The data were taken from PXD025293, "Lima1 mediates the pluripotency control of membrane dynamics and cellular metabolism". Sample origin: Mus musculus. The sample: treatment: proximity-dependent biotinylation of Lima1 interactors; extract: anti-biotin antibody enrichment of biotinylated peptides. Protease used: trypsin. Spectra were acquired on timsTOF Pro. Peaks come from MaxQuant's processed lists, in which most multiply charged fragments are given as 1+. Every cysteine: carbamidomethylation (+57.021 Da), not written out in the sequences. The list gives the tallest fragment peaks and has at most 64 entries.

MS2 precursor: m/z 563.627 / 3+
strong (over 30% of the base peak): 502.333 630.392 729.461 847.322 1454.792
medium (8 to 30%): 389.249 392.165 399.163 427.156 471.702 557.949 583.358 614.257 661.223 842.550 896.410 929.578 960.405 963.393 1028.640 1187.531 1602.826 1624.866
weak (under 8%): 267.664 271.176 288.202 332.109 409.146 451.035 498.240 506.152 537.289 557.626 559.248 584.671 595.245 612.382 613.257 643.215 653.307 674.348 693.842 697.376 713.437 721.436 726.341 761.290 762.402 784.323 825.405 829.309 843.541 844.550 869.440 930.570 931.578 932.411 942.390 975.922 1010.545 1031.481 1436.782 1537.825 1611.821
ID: SM[Oxidation]DSSHVSLVQLTLR - 99%
Matched intensity: 69%
Protein match: Proliferating cell nuclear antigen (Pcna, P17918)
Protein positions: 39-53
Protein's organism: Mus musculus
Precursor neutral mass: 1687.859 Da
Assignments: [(271.176, "y2-NH3"), (288.202, "y2"), (389.249, "y3"), (427.156, "internal DSSH"), (471.702, "b9-H2O 2+"), (502.333, "y4"), (506.152, "b5-H2O"), (557.626, "precursor-H2O 3+"), (557.949, "precursor-NH3 3+"), (583.358, "y10 2+"), (612.382, "y5-H2O"), (630.392, "y5"), (643.215, "b6-H2O"), (661.223, "b6"), (729.461, "y6"), (829.309, "b8-H2O"), (842.550, "y7"), (847.322, "b8"), (896.410, "b9-CH4SO"), (929.578, "y8"), (932.411, "a9"), (942.390, "b9-H2O"), (960.405, "b9"), (1028.640, "y9"), (1187.531, "b11"), (1436.782, "y13-H2O"), (1454.792, "y13"), (1537.825, "y14-CH4SO")]